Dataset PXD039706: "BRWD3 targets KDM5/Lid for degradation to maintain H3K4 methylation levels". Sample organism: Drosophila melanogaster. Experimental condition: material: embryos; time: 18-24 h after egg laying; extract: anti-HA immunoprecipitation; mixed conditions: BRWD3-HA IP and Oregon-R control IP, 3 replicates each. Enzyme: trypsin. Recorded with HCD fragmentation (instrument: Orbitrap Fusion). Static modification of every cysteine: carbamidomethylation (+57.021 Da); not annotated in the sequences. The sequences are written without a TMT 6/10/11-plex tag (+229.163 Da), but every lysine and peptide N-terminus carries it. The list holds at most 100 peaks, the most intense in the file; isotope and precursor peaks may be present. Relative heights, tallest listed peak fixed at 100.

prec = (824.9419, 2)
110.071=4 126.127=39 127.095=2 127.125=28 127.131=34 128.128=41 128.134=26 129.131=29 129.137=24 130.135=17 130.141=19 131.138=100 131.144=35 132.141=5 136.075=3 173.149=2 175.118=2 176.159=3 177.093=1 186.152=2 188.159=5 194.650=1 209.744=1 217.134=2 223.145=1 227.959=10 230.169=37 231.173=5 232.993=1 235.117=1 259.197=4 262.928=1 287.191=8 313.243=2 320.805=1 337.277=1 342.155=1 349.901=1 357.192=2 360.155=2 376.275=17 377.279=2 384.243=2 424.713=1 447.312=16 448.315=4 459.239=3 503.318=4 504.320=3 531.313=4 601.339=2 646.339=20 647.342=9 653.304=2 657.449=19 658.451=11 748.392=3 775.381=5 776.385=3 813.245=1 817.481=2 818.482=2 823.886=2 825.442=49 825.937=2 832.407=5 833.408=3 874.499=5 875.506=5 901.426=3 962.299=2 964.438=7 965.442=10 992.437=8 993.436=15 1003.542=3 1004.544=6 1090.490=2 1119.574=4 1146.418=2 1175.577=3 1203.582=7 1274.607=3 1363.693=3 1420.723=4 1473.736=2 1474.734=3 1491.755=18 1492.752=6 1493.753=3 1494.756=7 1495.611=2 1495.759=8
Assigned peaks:
- y1, 376.275
- y2, 447.312
- y4, 657.449
- y5, 817.481
- y6, 874.499
- y7, 1003.542
- b1, 287.191
- b2, 384.243
- b3, 531.313
- b4, 646.339
- b5, 775.381
- b6, 832.407
- b7, 992.437
- a1, 259.197
- a3, 503.318
- a7, 964.438
- int. PFD, 360.155
- cleaved tag, 230.169
- tag reporter, 126.127
- tag reporter, 127.125
- tag reporter, 127.131
- tag reporter, 128.128
- tag reporter, 128.134
- tag reporter, 129.131
- tag reporter, 129.137
- tag reporter, 130.135
- tag reporter, 130.141
- tag reporter, 131.138
- tag reporter, 131.144
- tag reporter M+1, 132.141
- cleaved tag M+1, 231.173
- y1 M+1, 377.279
- y2 M+1, 448.315
- a3 M+1, 504.320
- b4 M+1, 647.342
- y4 M+1, 658.451
- b5 M+1, 776.385
- b6 M+1, 833.408
- y6 M+1, 875.506
Match: GPFDEGCPIAK
Confidence: 99%
Not ruled out: none
Modified residues: only the fixed ones; Calculated monoisotopic mass: 1647.8696 Da; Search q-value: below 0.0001; From protein: Papilin (Ppn, Q868Z9); Residues: 1266-1276; Protein's organism: Drosophila melanogaster; Observed mass: 1647.869 Da